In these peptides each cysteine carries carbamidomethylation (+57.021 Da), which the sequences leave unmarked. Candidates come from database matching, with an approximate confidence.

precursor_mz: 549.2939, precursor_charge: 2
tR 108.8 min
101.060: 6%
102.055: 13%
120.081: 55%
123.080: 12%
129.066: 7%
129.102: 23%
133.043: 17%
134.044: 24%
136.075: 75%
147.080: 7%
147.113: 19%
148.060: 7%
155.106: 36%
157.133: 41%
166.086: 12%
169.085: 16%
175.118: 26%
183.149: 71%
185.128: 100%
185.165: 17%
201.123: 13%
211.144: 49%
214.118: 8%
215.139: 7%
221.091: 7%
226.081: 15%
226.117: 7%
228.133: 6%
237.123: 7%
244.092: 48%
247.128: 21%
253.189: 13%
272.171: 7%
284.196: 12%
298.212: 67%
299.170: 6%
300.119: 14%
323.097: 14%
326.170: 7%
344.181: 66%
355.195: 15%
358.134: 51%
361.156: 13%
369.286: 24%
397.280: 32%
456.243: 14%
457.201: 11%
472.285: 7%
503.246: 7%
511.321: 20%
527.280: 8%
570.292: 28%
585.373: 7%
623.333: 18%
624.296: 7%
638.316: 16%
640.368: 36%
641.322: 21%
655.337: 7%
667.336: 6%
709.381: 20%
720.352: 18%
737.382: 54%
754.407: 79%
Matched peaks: 344.181 -> y3 | 228.133 -> b3 | 570.292 -> b6 | 641.322 -> b7 | 754.407 -> b8 | 326.170 -> y3-H2O | 624.296 -> b7-NH3 | 737.382 -> b8-NH3 | 129.102 -> a2 | 102.055 -> E immonium
Possible sequences:
1. VGAENVAIVEP (prob. 0.55)

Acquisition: Species in the dataset: Mycobacterium tuberculosis and Homo sapiens. Conditions of this sample: extract: FASP tryptic digest. Protease for the digest: trypsin. Fragment spectra were generated by HCD and measured on Q Exactive.